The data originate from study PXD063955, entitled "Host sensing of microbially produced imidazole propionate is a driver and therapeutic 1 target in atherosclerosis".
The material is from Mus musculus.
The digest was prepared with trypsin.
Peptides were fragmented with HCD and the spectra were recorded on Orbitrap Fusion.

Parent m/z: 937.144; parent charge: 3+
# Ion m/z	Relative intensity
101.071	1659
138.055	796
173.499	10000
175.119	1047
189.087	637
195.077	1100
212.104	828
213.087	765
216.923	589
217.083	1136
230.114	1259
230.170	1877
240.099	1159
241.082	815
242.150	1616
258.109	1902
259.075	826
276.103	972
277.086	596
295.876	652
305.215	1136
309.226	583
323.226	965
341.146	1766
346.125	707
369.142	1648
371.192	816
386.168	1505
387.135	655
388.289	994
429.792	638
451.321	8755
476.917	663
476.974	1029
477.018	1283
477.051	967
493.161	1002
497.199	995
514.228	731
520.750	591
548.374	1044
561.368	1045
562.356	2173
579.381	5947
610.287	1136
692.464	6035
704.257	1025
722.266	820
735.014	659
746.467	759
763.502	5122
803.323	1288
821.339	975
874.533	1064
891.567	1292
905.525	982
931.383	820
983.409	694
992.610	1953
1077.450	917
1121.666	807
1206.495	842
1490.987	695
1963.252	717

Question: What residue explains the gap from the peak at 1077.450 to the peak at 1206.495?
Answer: Peak-to-peak difference 129.045; matches glutamate (E), residue mass 129.043.

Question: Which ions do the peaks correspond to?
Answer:
- y1 +K(+304.21), 451.32
- y2 +Q, 579.38
- y3 +L, 692.46
- y4 +A, 763.50
- y5 +Q, 891.57
- y6 +T, 992.61
- b2 +SE, 217.08
- b3 +E, 346.13
- b4 +M(+15.99), 493.16
- b6 +QT, 722.27
- b7 +V, 821.34
- b9 +QQ, 1077.45
- b10 +E, 1206.50
- y2-H2O, 561.37
- y2-NH3, 562.36
- y5-NH3, 874.53
- b6-H2O, 704.26
- b7-H2O, 803.32
- b8-H2O, 931.38
- a2, 189.09
- internal-QT-H2O, 212.10
- internal-QT, 230.11
- internal-QE-H2O, 240.10
- internal-QI, 242.15
- internal-QE, 258.11
- internal-EM(+15.99)-H2O, 259.08
- internal-M(+15.99)Q, 276.10
- internal-EM(+15.99), 277.09
- internal-EQI, 371.19
- internal-QQE, 386.17
- internal-QQEQ, 514.23
- Imm-Q, 101.07
- whole tag, 305.22

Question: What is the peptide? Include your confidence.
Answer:
* SEEM(+15.99)QTVQQEQILQETQALQK(+304.21), probability 0.99

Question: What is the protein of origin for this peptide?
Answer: Plectin (Plec, Q9QXS1), residues 2618 to 2638.

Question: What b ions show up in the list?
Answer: b2, b3, b4, b6, b7, b9 and b10.